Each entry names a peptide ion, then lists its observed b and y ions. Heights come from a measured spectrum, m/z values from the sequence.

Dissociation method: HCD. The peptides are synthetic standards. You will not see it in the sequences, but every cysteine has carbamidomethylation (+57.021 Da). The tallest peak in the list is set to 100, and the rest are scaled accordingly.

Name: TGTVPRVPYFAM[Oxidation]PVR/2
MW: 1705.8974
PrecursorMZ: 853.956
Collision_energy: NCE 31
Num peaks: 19
159.076 8 b2+
175.119 100 y1+
260.124 65 b3+
359.193 12 b4+
371.240 40 y3+
595.322 33 b11++
612.346 36 b6+
668.840 7 b12++
674.863 24 y11++
711.415 25 b7+
724.398 10 y12++
803.432 5 y14++
971.531 12 b9+
996.497 42 y8+
1095.566 14 y9+
1118.599 13 b10+
1189.636 33 b11+
1336.672 35 b12+
1532.793 9 b14+

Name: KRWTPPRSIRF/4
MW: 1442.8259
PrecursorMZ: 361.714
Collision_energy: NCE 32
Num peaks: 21
166.086 8 y1+
236.145 1 b3++
285.203 2 b2+
286.669 1 b4++
291.508 3 y7+++
322.187 3 y2+
325.191 1 y8+++
335.195 1 b5++
337.195 1 b8+++
339.706 2 y5++
388.232 44 y6++
435.271 2 y3+
436.759 100 y7++
439.251 18 y10+++
471.283 1 b3+
487.283 10 y8++
522.303 9 y4+
572.330 1 b4+
580.322 6 y9++
678.405 1 y5+
775.457 1 y6+

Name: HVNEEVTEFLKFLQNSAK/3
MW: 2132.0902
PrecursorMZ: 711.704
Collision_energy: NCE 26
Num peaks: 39
147.113 10 y1+
218.150 5 y2+
237.135 67 b2+
305.182 4 y3+
351.178 3 b3+
404.222 2 y7++
405.193 1 b7++
419.225 6 y4+
468.269 11 y8++
469.714 4 b8++
480.220 3 b4+
524.811 7 y9++
543.249 6 b9++
547.283 9 y5+
598.345 12 y10++
599.791 2 b10++
609.263 7 b5+
660.367 15 y6+
662.867 2 y11++
708.331 12 b6+
713.390 5 y12++
737.372 9 b12++
762.925 4 y13++
793.914 5 b13++
807.436 39 y7+
827.446 8 y14++
857.944 2 b14++
891.967 6 y15++
914.965 3 b15++
935.531 20 y8+
938.421 20 b8+
948.989 100 y16++
958.481 2 b16++
994.000 4 b17++
998.523 26 y17++
1048.615 7 y9+
1085.490 15 b9+
1195.683 1 y10+
1198.574 16 b10+

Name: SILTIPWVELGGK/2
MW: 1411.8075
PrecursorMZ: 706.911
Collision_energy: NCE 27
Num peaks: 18
147.113 1 y1+
201.123 18 b2+
204.134 1 y2+
261.156 1 y3+
314.207 8 b3+
374.240 2 y4+
415.255 14 b4+
443.245 7 y8++
499.787 2 y9++
503.282 3 y5+
528.339 2 b5+
602.351 2 y6+
606.853 1 y11++
788.430 2 y7+
885.483 100 y8+
998.567 10 y9+
1099.615 15 y10+
1212.699 9 y11+

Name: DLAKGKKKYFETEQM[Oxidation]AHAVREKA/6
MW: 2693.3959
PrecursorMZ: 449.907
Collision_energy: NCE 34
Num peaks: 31
218.150 9 y2+
229.118 25 b2+
270.824 7 y7+++
294.503 3 y8+++
300.155 2 b3+
301.685 4 y5++
337.203 20 y6++
343.515 3 y9+++
347.193 3 y3+
386.201 5 y10+++
405.733 100 y7++
428.250 5 b4+
429.215 4 y11+++
441.251 61 y8++
462.898 9 y12+++
470.598 3 b12+++
485.272 3 b5+
503.294 18 y4+
513.612 6 b13+++
514.769 34 y9++
556.298 8 b14+++
578.798 23 y10++
590.348 4 b10++
602.362 32 y5+
643.320 18 y11++
673.399 53 y6+
693.843 15 y12++
705.393 7 b12++
758.365 6 y13++
810.458 15 y7+
881.495 11 y8+

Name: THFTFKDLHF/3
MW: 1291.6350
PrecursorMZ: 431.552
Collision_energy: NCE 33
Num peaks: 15
166.086 100 y1+
239.114 85 b2+
303.145 61 y2+
386.182 39 b3+
403.713 4 y6++
416.229 17 y3+
454.237 9 y7++
487.230 21 b4+
495.756 5 b8++
527.771 8 y8++
531.256 39 y4+
564.285 10 b9++
659.351 19 y5+
806.420 8 y6+
907.467 5 y7+

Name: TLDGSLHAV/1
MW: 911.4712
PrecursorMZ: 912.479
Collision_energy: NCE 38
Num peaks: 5
215.139 36 b2+
326.182 100 y3+
330.166 20 b3+
474.219 11 b5+
724.362 17 b7+

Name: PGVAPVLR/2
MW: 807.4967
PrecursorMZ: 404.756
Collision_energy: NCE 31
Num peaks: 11
155.081 54 b2+
175.119 16 y1+
242.666 4 y4++
254.150 36 b3+
288.203 6 y2+
325.187 18 b4+
387.271 4 y3+
484.324 65 y4+
555.361 57 y5+
654.430 32 y6+
711.451 100 y7+

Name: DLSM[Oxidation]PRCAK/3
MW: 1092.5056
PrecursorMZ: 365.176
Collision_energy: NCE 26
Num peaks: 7
147.113 9 y1+
229.118 4 b2+
316.171 12 y5++
389.689 9 y6++
433.205 100 y7++
489.747 28 y8++
631.334 43 y5+

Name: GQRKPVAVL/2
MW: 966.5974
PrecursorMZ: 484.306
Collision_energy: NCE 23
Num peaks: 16
132.102 1 y1+
186.087 2 b2+
231.170 7 y2+
302.207 1 y3+
333.706 5 b6++
342.188 2 b3+
369.224 15 b7++
418.759 100 b8++
470.283 4 b4+
498.329 2 y5+
567.336 1 b5+
626.424 1 y6+
666.405 8 b6+
737.442 9 b7+
782.525 1 y7+
836.510 1 b8+